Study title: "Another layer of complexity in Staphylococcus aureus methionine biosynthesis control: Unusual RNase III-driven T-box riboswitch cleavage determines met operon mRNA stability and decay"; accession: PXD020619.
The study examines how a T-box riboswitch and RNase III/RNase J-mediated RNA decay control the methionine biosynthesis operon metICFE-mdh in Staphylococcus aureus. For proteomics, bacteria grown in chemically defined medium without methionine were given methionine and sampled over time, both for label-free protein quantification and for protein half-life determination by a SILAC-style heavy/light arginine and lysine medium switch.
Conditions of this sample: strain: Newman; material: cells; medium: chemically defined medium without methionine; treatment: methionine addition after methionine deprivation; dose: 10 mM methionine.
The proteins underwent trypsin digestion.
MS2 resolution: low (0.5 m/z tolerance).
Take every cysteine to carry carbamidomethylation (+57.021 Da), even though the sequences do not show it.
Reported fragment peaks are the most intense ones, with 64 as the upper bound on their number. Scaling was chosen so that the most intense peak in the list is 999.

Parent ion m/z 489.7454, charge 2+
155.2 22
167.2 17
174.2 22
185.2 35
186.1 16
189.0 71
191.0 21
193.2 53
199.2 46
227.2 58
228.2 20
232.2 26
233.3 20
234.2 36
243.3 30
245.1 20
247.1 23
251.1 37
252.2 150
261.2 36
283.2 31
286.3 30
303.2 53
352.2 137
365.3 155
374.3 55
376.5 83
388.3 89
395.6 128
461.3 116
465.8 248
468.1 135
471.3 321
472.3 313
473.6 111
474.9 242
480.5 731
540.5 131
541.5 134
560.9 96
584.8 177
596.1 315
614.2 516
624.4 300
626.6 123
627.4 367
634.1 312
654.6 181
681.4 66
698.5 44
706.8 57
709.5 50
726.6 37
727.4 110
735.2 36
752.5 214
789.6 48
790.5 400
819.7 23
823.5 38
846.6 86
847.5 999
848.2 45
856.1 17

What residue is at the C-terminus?
Lysine, symbol K.

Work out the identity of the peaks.
155.2 -> y1 | 189.0 -> b2 | 234.2 -> y2-H2O | 252.2 -> y2 | 352.2 -> b3 | 365.3 -> y3 | 480.5 -> y4 | 614.2 -> b5 | 627.4 -> y5 | 709.5 -> b6-H2O | 727.4 -> b6 | 790.5 -> y6 | 847.5 -> y7

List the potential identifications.
MGYFDIPK(+8)
Confidence: 99%

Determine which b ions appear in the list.
b2, b3, b5 and b6.

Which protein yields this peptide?
Ribonuclease J 2 (rnj2, Q99UJ7), residues 272 to 279.